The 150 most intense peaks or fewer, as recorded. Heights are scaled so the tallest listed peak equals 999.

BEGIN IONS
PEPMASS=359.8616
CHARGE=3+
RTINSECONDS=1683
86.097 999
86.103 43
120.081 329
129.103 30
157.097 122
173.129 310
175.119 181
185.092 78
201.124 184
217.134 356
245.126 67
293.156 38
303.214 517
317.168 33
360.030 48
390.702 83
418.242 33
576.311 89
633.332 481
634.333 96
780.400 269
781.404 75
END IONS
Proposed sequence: ISPFGSADKR
Estimated probability: 99%
Protein: Peptide chain release factor 2 (prfB, A0ACD4BA32) | Location: 203-212
Peak labels:
86.10,immonium L/I
120.08,immonium F
157.10,int SP-CO
173.13,a_2
175.12,y_1
185.09,int SP
201.12,b_2
293.16,y_8^3
303.21,y_2
317.17,y_6^2
390.70,y_7^2
418.24,y_3
576.31,y_5
633.33,y_6
634.33,y_6 13C
780.40,y_7
781.40,y_7 13C

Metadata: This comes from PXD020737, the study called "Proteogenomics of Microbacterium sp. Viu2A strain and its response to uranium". The sample comes from Microbacterium sp. Experimental condition: strain: Viu2A. Protease for the digest: trypsin. What were the spectra measured on? Q Exactive HF.